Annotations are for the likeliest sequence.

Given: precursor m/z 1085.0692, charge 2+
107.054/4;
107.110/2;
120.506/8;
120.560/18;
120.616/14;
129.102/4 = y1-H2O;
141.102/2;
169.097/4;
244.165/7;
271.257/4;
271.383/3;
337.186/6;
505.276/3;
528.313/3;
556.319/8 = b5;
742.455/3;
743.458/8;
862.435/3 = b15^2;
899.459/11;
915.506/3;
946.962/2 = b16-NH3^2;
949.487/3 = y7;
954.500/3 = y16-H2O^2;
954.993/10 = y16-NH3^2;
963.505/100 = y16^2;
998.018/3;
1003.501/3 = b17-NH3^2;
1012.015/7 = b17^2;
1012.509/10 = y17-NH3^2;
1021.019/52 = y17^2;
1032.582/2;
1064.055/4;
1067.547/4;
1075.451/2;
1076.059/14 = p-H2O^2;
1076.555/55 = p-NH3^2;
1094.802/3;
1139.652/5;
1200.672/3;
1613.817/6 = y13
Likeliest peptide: KDVGRPQPGRENFQNWLK (fairly confident)
Molecular formula: C96H149N31O27; Monoisotopic mass: 2168.1239 Da; Intensity explained: 68%; Cleavages seen: 6 of 17; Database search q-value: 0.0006; Protein: Transgelin-2 (TAGLN2, P37802); Residues: 40-57; Organism: Homo sapiens; Residues the ladder does not order: V3-R5, P6-E11, N12-N15, W16-L17

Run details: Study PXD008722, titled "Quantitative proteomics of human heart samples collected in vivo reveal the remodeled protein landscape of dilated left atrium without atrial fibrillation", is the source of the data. The analysed material came from Homo sapiens. Recorded for this sample: material: right atrium biopsy; clinical group: mitral valve regurgitation; fraction: 3. The peptides come from proteins digested with trypsin. Fragmentation by HCD; spectra measured on Q Exactive.